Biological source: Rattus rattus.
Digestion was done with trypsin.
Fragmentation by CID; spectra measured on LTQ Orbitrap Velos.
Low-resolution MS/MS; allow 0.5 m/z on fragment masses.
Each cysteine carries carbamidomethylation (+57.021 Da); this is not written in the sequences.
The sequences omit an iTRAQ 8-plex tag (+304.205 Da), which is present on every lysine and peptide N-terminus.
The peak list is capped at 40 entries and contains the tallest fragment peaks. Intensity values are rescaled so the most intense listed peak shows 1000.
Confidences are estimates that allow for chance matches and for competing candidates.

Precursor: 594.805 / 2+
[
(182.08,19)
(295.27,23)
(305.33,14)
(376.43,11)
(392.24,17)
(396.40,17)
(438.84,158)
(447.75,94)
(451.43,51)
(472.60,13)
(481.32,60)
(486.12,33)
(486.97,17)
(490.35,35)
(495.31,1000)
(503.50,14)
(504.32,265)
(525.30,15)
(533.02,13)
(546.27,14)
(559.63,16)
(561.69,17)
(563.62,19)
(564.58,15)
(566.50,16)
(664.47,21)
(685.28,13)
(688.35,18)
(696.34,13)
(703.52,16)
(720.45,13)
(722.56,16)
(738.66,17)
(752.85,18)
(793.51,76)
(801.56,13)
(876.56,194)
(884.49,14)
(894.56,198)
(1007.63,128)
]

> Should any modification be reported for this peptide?
Modifications to report: none.

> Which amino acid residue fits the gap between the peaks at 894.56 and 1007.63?
Taking the difference yields 113.07, in agreement with leucine or isoleucine (L/I), residue mass 113.08.

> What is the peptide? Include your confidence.
- SSNAETLY 99%

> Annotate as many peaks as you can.
b6 at 894.56 | b6-H2O at 876.56 | b7 at 1007.63 | b5 at 793.51 | a2 at 451.43 | y2 at 295.27 | b4 at 664.47

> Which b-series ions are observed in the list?
b4, b5, b6 and b7.

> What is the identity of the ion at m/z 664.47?
The peak at m/z 664.47 comes from b4, that is, the first 4 residues (SSNA), charge 1+.

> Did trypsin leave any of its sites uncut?
Count: 0.

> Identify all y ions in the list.
y2.